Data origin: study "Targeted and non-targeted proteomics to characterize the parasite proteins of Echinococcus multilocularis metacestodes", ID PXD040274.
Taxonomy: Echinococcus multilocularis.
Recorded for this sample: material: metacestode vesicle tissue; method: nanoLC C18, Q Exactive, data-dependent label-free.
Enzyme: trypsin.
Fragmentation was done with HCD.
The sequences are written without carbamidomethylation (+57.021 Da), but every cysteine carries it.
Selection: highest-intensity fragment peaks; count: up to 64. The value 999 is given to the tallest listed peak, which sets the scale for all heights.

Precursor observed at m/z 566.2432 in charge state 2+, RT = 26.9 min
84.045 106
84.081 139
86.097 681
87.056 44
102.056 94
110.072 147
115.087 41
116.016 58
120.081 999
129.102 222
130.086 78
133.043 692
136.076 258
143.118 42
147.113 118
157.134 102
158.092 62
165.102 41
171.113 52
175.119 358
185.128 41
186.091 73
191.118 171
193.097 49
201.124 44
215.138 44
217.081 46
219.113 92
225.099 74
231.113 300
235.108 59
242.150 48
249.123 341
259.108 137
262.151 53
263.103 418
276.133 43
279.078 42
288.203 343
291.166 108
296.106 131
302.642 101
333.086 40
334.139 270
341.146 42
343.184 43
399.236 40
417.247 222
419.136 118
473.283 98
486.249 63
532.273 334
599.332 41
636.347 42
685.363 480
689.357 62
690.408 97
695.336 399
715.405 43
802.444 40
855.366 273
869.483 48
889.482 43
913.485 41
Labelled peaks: 175.119: y1 +R, 288.203: y2 +I, 417.247: y3 +E, 532.273: y4 +D, 695.336: y5 +Y, 855.366: y6 +C, 158.092: y1-NH3, 399.236: y3-H2O, 259.108: b2-H2O, 419.136: b3-H2O, 102.056: a1, 249.123: a2, 84.045: immonium E-H2O, 86.097: immonium L/I, 120.081: immonium F, 133.043: immonium C(cam), 136.076: immonium Y
ID: EFCYDEIR
Reliability: 99%
Modifications: only the fixed ones; Mass error: +1.4 ppm; Matched intensity: 55%; Bonds covered: 6 of 7; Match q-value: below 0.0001; Order not fixed by the main ion series: E1-F2